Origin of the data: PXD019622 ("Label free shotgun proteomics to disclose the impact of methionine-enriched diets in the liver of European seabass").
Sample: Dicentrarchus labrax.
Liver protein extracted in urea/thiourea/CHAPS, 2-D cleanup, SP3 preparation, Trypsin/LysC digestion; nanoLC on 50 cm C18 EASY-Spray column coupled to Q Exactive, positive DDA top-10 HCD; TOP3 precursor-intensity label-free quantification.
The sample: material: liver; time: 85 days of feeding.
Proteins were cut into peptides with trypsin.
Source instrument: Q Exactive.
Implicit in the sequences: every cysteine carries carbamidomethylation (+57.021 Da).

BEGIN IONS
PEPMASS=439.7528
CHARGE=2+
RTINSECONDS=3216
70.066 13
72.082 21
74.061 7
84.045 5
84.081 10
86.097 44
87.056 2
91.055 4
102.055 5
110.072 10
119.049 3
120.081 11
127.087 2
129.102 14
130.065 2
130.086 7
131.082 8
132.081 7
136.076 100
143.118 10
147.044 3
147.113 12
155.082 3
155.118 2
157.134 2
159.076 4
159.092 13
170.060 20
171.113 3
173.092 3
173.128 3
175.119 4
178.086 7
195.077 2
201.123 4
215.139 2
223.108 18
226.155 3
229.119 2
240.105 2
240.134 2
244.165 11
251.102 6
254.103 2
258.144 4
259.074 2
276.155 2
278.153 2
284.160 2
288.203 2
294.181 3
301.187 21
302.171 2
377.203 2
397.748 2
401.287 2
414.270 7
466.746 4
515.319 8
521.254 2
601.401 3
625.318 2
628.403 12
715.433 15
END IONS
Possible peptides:
- YSLTIGPK | 0.99
Mods: none | Formula: C41H67N9O12 | Mass error: +0.1 ppm | Cleavages seen: 7 of 7 | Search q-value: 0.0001 | Stretches of unproven order: none
Fragment matches: 70.066 [P immonium], 74.061 [T immonium], 84.081 [K-NH3 immonium], 86.097 [L/I immonium], 127.087 [internal-GP-CO], 129.102 [y1-H2O], 130.086 [y1-NH3], 136.076 [Y immonium], 143.118 [internal-IG-CO], 147.113 [y1], 155.082 [internal-GP], 171.113 [internal-IG], 173.128 [internal-SL-CO], 201.123 [internal-SL], 215.139 [internal-LT], 223.108 [a2], 226.155 [y2-H2O], 244.165 [y2], 251.102 [b2], 284.160 [y3-NH3], 301.187 [y3], 302.171 [internal-SLT], 414.270 [y4], 515.319 [y5], 628.403 [y6], 715.433 [y7]